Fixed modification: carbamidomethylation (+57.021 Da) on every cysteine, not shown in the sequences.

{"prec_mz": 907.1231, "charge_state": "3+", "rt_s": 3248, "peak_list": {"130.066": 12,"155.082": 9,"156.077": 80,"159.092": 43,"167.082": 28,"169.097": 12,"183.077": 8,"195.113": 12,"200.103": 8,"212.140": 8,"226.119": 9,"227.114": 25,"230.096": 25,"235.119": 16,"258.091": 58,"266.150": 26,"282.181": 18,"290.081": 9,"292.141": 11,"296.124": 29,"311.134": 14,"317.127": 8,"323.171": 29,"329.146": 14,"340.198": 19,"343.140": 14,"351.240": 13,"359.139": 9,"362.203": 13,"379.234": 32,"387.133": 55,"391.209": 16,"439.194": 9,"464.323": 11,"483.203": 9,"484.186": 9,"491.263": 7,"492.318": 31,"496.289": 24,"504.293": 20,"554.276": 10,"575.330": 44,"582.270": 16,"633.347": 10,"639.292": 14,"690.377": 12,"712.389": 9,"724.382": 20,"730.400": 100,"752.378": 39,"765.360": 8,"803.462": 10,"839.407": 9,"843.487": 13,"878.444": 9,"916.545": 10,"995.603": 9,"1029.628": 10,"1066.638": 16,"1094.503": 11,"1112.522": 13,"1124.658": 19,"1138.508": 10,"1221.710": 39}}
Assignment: WSSPPQCVGIPCEPPALIPHGVLAH
Confidence in the match: 90%
PTMs: only the fixed ones | Theoretical neutral mass: 2718.3410 Da | Mass error: +2.4 ppm | Explained intensity: 59% | Observed mass: 2718.347 Da | Cleavage: one end was not made by the enzyme
Fragment matches: 156.077 is y(1), 159.092 is imm W, 227.114 is y(2), 266.150 is internal PPA, 282.181 is internal PAL, 292.141 is internal PHG, 317.127 is internal CVG, 323.171 is internal PPQ, 340.198 is y(3), 343.140 is b(3)-H2O, 379.234 is internal PPAL, 387.133 is internal PCE, 391.209 is internal PHGV, 483.203 is internal PPQC, 484.186 is internal PCEP, 492.318 is internal PPALI, 496.289 is y(5), 504.293 is internal PHGVL, 575.330 is internal PHGVLA, 582.270 is internal PPQCV, 633.347 is y(6), 639.292 is internal PPQCVG, 730.400 is y(7), 843.487 is y(8), 1094.503 is b(10)-H2O, 1112.522 is b(10), 1124.658 is y(11), 1221.710 is y(12)

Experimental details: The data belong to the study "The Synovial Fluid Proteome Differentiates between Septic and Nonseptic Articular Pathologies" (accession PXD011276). The sample analysed here came from Equus caballus. Sample conditions: material: synovial fluid; health: healthy; collection: post mortem, abattoir; extract: ProteoMiner low-abundance protein enrichment, on-bead tryptic digest. The proteins had been digested by trypsin. Acquired on Q Exactive.